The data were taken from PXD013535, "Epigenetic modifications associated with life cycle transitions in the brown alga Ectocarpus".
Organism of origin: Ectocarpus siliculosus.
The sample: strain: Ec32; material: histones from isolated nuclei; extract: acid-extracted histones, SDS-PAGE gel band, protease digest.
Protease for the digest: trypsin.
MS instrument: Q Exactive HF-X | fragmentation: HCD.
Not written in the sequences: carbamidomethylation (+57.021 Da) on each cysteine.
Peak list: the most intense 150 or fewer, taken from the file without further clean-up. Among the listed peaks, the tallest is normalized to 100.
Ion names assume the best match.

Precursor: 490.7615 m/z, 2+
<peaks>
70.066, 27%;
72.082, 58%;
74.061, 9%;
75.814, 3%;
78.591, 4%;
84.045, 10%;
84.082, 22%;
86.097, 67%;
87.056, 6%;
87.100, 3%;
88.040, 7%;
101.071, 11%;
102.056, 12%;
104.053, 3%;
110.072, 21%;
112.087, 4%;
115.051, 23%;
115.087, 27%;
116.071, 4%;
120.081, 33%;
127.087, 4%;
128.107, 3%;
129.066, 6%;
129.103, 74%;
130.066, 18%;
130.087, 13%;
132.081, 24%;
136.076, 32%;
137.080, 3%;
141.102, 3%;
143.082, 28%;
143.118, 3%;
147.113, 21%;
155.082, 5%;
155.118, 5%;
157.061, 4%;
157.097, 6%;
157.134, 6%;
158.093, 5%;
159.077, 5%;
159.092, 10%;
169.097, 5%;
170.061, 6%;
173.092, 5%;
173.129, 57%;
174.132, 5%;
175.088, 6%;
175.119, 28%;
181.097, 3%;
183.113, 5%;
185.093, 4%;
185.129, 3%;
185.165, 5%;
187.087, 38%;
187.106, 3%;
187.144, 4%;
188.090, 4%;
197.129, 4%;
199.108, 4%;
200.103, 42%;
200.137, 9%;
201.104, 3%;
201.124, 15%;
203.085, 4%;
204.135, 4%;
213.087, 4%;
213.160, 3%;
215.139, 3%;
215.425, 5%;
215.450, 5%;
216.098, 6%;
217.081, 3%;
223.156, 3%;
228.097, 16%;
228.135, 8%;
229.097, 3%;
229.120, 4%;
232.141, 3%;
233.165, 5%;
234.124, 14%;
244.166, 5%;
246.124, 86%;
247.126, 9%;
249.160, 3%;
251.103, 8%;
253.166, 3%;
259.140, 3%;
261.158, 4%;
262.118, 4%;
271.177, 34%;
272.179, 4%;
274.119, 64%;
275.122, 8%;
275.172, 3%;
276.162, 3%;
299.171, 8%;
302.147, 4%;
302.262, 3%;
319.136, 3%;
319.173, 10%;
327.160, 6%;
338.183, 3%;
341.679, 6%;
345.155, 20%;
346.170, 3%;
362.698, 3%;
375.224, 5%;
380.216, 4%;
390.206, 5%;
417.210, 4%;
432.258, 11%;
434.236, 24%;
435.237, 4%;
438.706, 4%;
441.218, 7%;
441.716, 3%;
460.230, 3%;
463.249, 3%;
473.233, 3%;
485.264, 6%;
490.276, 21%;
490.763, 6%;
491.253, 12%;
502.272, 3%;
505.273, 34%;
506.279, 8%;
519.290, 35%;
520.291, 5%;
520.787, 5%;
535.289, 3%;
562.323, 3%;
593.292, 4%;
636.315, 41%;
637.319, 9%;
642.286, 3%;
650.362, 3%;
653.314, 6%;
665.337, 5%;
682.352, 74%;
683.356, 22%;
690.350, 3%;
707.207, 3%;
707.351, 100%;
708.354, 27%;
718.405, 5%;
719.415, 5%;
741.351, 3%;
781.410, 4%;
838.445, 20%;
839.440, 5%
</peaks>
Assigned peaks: 72.082 V immonium, 86.097 L/I immonium, 87.100 L/I immonium 13C, 112.087 R-NH3 immonium, 115.087 a2, 136.076 Y immonium, 137.080 Y immonium 13C, 143.082 b2, 158.093 y1-NH3, 175.119 y1, 200.103 b3, 201.104 b3 13C, 228.135 AGV internal, 232.141 y2, 271.177 a4, 272.179 a4 13C, 299.171 b4, 302.147 y3-NH3, 319.173 y3, 341.679 y6(2+), 432.258 y4, 490.763 precursor(2+), 519.290 y5, 520.291 y5 13C, 682.352 y6, 683.356 y6 13C, 838.445 y8
Best candidate: AAGVYSLSGR
Reliability: confident
Other contenders: none
Formula: C42H69N13O14
Mass error: -0.3 ppm
Bond coverage: 8 of 9
Protein: Probable bifunctional purine synthesis protein (Esi_0031_0020, D8LKS8)
Precursor neutral mass: 979.508 Da
Order not fixed by the main ion series: none
Probably co-isolated: NFGVVTSAGK (2+, m/z 490.26): 147.113 y1, 204.135 y2, 262.118 b2, 275.172 y3, 463.249 y5, 562.323 y6, 718.405 y8